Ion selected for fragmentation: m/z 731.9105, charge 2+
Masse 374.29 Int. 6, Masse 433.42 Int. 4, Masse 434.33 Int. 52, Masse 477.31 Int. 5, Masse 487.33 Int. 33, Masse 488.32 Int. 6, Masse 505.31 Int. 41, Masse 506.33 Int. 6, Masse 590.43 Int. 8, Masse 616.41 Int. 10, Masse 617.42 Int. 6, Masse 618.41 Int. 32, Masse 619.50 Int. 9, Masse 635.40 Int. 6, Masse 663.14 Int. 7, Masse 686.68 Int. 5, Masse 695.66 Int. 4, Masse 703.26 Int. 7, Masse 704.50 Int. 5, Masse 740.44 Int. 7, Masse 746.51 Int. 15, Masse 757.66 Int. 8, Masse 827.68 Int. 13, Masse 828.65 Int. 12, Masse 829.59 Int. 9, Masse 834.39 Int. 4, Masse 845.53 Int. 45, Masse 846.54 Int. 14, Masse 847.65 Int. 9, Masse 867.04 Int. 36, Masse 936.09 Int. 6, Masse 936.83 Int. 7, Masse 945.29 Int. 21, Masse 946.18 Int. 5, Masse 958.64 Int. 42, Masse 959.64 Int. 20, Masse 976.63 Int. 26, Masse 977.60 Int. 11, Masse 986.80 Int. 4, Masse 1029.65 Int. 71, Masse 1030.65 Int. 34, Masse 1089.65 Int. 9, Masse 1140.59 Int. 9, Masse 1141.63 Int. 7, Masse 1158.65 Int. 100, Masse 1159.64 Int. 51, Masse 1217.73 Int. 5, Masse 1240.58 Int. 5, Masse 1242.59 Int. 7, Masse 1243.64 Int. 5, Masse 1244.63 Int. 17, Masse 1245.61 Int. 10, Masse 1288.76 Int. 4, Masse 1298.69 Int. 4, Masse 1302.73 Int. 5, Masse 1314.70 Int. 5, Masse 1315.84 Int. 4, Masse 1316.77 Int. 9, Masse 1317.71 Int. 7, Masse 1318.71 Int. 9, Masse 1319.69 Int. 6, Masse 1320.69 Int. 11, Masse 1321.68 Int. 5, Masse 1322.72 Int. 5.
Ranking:
1. (+304.21)-EAIQTEIQAR (very high, 99%)
Mods: an iTRAQ 8-plex tag on the N-terminus; Formula: C55[13C]7H107N18[15N]O21; Theoretical neutral mass: 1461.8094 Da; Matched intensity: 51%; Cleavages seen: 9 of 9; Source protein: Nesprin-2 (Syne2, A0A8I5ZNW6); Neutral mass: 1461.806 Da; Stretches of unproven order: none
Peaks accounted for: 374.29 -> y3, 434.33 -> b1, 477.31 -> a2, 487.33 -> y4, 505.31 -> b2, 506.33 -> b2 iso1, 590.43 -> a3, 616.41 -> y5, 618.41 -> b3, 619.50 -> b3 iso1, 746.51 -> b4, 845.53 -> y7, 846.54 -> y7 iso1, 958.64 -> y8, 959.64 -> y8 iso1, 976.63 -> b6, 977.60 -> b6 iso1, 1029.65 -> y9, 1030.65 -> y9 iso1, 1089.65 -> b7, 1217.73 -> b8, 1288.76 -> b9

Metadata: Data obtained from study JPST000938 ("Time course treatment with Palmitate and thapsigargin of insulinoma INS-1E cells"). Origin (species): Rattus rattus. Sample details: material: INS-1E insulinoma cells; strain: INS-1E. The proteins were cleaved with trypsin. Instrument: LTQ Orbitrap Velos, CID. Fragment m/z values are accurate only to about 0.5.